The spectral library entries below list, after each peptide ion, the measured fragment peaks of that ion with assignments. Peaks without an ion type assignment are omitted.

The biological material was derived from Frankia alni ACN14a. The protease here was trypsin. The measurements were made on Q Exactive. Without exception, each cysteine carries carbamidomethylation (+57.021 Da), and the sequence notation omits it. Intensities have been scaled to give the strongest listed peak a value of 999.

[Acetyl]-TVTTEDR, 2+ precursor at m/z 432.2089
72.082;999 "imm(V)"
74.061;149 "imm(T)"
112.087;37 "imm(R-NH3)"
116.071;63 "a1"
144.066;55 "b1"
157.109;24 "y1-H2O"
158.092;35 "y1-NH3"
175.119;294 "y1"
225.124;224 "b2-H2O"
243.135;30 "b2"
290.146;138 "y2"
419.188;88 "y3"
520.237;277 "y4"
621.285;317 "y5"
Reliability: almost certain, 99%

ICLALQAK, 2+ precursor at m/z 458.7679
84.045;15 "imm(Q-NH3)"
84.081;58 "imm(K-NH3)"
86.097;999 "imm(L/I)"
101.071;38 "imm(Q)"
129.102;94 "y1-H2O"
130.086;20 "y1-NH3"
133.043;48 "imm(C(cam))"
147.113;45 "y1"
157.134;68 "int(LA-CO)"
185.128;48 "int(LA)"
201.124;15 "y2-NH3"
218.150;67 "y2"
242.150;50 "int(LQ)"
246.127;170 "a2"
274.122;202 "b2"
298.213;25 "int(LAL)"
313.187;63 "int(ALQ)"
328.199;41 "y3-H2O"
329.180;53 "y3-NH3"
345.159;69 "int(CLA)"
346.208;66 "y3"
384.224;35 "int(ALQA)"
387.207;21 "b3"
402.227;25 "y7^2+"
426.273;25 "int(LALQ)"
530.330;179 "y5"
643.414;247 "y6"
803.445;104 "y7"
Reliability: almost certain, 99%

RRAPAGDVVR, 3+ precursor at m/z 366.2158
112.087;335 "imm(R-NH3)"
129.113;44 "a1"
157.109;264 "b2^2+"
158.093;181 "y1-NH3"
175.119;790 "y1"
192.627;103 "b3^2+"
232.640;93 "b4-NH3^2+"
274.186;129 "y2"
300.166;165 "y6-NH3^2+"
354.182;98 "b7-NH3^2+"
357.207;65 "y7^2+"
360.540;130 "prec-NH3^3+"
362.696;999 "b7^2+"
373.255;364 "y3"
412.232;294 "b8^2+"
461.764;142 "b9^2+"
470.772;89 "y9^2+"
488.284;112 "y4"
545.305;384 "y5"
616.345;147 "y6"
713.399;136 "y7"
Reliability: almost certain, 99%